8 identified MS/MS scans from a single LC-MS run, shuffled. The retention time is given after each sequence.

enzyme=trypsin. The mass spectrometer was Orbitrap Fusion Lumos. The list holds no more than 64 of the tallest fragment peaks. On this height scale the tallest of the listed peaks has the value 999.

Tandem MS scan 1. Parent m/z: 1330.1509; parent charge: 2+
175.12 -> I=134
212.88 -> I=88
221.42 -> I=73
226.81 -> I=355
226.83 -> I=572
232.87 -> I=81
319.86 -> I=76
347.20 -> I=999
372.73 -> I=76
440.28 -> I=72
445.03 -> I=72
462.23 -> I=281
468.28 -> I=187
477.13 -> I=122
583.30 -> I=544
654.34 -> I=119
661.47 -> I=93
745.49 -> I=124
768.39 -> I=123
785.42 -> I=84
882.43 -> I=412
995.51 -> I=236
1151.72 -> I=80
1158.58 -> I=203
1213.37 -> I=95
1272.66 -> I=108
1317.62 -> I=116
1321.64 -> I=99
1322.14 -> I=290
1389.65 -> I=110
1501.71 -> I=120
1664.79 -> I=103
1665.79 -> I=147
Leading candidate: [TMTpro]-YDANNIYLAAQYTQTYN[Deamidated]ATR
Confidence: very strong
Peak assignments: 175.12 is y1, 347.20 is y3, 440.28 is a1, 462.23 is y4, 468.28 is b1, 583.30 is b2, 654.34 is b3, 768.39 is b4, 882.43 is b5, 995.51 is b6, 1158.58 is b7, 1317.62 is y11, 1321.64 is parent-NH3^2, 1322.14 is parent-NH3^2 isotope, 1501.71 is y13, 1664.79 is y14, 1665.79 is y14 isotope
Elution time: 71.6 minutes

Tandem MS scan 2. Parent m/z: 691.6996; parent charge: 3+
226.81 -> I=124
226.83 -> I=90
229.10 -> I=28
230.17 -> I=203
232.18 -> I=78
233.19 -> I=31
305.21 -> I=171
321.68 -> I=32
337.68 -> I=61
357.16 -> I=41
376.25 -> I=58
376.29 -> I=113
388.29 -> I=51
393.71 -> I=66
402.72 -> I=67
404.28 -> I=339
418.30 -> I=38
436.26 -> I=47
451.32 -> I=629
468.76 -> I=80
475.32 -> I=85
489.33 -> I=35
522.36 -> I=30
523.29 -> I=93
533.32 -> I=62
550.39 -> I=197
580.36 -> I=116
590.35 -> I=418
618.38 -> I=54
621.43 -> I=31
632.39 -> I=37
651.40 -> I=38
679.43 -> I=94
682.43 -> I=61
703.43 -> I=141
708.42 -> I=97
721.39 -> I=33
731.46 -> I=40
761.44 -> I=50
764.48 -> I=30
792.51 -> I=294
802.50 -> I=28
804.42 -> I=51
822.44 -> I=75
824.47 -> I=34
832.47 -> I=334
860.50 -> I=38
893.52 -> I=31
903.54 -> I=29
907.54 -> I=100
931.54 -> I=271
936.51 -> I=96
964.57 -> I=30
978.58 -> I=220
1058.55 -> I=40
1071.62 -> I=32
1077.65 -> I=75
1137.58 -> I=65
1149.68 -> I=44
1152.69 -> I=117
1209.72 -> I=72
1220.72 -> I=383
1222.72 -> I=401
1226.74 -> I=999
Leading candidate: [TMTpro]-MSPTTVTDPMQQ[Deamidated]K[TMTpro]
Confidence: very strong
Peak assignments: 305.21 is intact tag, 436.26 is b1, 451.32 is y1, 468.76 is y5^2, 523.29 is b2, 580.36 is y2, 708.42 is y3, 721.39 is b4, 804.42 is b5-H2O, 822.44 is b5, 936.51 is y5, 1137.58 is b8
Elution time: 63.0 minutes

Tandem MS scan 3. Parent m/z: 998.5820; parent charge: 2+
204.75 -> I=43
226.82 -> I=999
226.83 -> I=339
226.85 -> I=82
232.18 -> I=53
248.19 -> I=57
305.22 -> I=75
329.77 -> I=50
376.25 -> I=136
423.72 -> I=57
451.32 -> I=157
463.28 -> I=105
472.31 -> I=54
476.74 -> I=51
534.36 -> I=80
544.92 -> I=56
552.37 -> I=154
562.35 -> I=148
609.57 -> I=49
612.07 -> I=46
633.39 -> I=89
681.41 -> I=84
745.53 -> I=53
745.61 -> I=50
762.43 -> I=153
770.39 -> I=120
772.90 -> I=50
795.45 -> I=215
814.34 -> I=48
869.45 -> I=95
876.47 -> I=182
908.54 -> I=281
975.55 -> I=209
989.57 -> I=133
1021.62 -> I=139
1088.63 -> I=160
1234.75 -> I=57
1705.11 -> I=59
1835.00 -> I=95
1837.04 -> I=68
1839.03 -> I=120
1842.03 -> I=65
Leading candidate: [TMTpro]-ASVAQ[Deamidated]NVILNETK[TMTpro]
Confidence: very strong
Peak assignments: 305.22 is intact tag, 376.25 is b1, 451.32 is y1, 463.28 is b2, 534.36 is a3, 552.37 is y2, 562.35 is b3, 633.39 is b4, 681.41 is y3, 762.43 is b5, 795.45 is y4, 876.47 is b6, 908.54 is y5, 975.55 is b7, 989.57 is parent-H2O^2, 1021.62 is y6, 1088.63 is b8, 1234.75 is y8
Elution time: 71.7 minutes

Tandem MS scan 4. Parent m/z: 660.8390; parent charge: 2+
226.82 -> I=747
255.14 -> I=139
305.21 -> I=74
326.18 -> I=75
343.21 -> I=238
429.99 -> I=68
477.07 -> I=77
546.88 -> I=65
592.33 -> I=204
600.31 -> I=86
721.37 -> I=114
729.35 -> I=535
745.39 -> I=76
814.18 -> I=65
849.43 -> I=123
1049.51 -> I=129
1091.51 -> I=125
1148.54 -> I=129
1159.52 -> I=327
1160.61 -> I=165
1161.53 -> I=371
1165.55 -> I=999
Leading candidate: [TMTpro]-TADEQQ[Deamidated]APR
Confidence: very strong
Peak assignments: 255.14 is y2-NH3, 305.21 is intact tag, 326.18 is y3-NH3, 343.21 is y3, 592.33 is b3, 600.31 is y5, 721.37 is b4, 729.35 is y6, 849.43 is b5, 1049.51 is b7
Elution time: 26.4 minutes

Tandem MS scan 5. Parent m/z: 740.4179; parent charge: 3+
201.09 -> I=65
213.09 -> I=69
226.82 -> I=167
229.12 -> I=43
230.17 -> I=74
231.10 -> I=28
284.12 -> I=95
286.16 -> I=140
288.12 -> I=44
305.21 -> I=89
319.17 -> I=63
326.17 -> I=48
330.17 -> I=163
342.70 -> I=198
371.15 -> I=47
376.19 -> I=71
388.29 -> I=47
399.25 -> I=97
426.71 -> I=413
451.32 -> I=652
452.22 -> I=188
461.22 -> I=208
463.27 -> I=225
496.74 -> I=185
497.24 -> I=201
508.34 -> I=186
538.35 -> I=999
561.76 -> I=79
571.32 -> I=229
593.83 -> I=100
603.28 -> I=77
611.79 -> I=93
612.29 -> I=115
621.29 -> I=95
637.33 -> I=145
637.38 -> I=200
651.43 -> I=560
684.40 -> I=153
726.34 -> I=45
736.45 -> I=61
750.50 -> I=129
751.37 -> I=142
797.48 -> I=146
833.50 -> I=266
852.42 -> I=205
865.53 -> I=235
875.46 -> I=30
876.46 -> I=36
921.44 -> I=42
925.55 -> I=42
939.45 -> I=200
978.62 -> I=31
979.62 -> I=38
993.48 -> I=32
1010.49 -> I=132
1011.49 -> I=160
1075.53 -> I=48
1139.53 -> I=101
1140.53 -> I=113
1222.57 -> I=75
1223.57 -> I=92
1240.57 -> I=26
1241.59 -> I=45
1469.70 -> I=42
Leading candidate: [TMTpro]-EHLIQFGGAEPVEGK[TMTpro]
Confidence: very strong
Peak assignments: 286.16 is b2^2, 305.21 is intact tag, 326.17 is int EPV, 342.70 is b3^2, 399.25 is b4^2, 451.32 is y1, 463.27 is b5^2, 508.34 is y2, 571.32 is b2, 593.83 is b8^2, 637.38 is y3, 684.40 is b3, 736.45 is y4, 797.48 is b4, 833.50 is y5, 925.55 is b5
Elution time: 64.2 minutes

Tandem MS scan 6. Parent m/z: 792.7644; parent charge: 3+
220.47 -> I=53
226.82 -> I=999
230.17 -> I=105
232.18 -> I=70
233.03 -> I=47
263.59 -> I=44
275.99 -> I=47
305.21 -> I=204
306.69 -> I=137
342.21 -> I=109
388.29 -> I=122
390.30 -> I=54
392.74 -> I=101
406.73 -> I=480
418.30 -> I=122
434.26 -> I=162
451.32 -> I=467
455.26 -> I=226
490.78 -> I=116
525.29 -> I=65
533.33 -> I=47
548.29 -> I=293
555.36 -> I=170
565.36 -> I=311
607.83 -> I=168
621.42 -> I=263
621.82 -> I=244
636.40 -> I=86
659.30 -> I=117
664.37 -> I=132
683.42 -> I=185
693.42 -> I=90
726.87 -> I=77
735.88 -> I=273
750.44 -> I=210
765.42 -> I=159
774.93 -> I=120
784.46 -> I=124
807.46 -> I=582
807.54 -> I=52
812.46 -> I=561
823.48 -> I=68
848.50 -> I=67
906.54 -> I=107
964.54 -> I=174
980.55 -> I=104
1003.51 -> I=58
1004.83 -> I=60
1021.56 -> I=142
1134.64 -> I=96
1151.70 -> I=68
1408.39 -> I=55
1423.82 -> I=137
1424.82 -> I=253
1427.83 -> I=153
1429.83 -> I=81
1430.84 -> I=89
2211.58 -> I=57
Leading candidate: [TMTpro]-LHGAEPAN[Deamidated]FLDVGGGANK[TMTpro]
Confidence: very strong
Peak assignments: 305.21 is intact tag, 306.69 is b3^2, 342.21 is b4^2, 390.30 is a1, 406.73 is b5^2, 418.30 is b1, 451.32 is y1, 455.26 is b6^2, 490.78 is b7^2, 548.29 is b8^2, 555.36 is b2, 565.36 is y2, 621.82 is b9^2, 636.40 is y3, 659.30 is int PAN[Deamidated]FLD, 683.42 is b4, 693.42 is y4, 726.87 is b11-H2O^2, 735.88 is b11^2, 750.44 is y5, 784.46 is a5, 807.46 is y6, 812.46 is b5, 906.54 is y7, 980.55 is b7, 1021.56 is y8, 1134.64 is y9
Elution time: 67.5 minutes

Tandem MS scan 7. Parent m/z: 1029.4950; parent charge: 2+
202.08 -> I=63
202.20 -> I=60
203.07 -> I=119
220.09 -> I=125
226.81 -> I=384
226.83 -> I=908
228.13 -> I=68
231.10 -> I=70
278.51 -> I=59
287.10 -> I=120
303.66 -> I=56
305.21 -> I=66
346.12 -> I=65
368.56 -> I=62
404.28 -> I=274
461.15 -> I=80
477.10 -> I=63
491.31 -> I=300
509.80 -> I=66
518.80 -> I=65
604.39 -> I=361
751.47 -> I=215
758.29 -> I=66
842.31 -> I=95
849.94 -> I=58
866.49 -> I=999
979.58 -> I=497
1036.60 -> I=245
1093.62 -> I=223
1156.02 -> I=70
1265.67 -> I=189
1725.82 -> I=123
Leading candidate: [TMTpro]-VSIFDLGGGDTEDDLNS
Confidence: very strong
Peak assignments: 202.08 is y2-H2O, 203.07 is y2-NH3, 220.09 is y2, 228.13 is int LN, 231.10 is int TE, 287.10 is int GGGD, 305.21 is intact tag, 346.12 is int DTE, 404.28 is b1, 461.15 is int DTED, 491.31 is b2, 604.39 is b3, 751.47 is b4, 866.49 is b5, 979.58 is b6, 1036.60 is b7, 1093.62 is b8, 1265.67 is b10, 1725.82 is b14
Elution time: 86.4 minutes

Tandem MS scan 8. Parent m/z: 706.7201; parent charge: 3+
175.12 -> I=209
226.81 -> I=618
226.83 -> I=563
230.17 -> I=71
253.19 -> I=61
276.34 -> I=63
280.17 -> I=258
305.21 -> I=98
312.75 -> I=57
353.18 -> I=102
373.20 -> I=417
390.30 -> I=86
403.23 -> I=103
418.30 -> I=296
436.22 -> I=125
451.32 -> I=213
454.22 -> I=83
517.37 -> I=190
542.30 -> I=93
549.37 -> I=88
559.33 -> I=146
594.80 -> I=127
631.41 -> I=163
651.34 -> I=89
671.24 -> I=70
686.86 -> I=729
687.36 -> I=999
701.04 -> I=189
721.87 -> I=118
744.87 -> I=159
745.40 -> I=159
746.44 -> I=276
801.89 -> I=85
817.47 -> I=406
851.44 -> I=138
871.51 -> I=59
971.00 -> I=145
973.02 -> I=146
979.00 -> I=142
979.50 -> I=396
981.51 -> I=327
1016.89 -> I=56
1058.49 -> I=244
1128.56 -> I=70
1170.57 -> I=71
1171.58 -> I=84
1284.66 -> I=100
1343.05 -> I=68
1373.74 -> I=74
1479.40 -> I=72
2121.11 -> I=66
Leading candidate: [TMTpro]-LVNN[Deamidated]AILGGTDADRVER
Confidence: very strong
Peak assignments: 175.12 is y1, 280.17 is y4^2, 305.21 is intact tag, 373.20 is y6^2, 390.30 is a1, 403.23 is y3, 418.30 is b1, 517.37 is b2, 542.30 is y4-NH3, 559.33 is y4, 594.80 is y11^2, 631.41 is b3, 651.34 is y12^2, 686.86 is y13^2, 687.36 is y13^2 isotope, 701.04 is parent-NH3^3, 745.40 is y6, 746.44 is b4, 817.47 is b5, 1058.49 is y10-NH3, 1170.57 is y11-H2O, 1171.58 is y11-NH3, 1284.66 is y12-NH3, 1373.74 is b11
Elution time: 63.0 minutes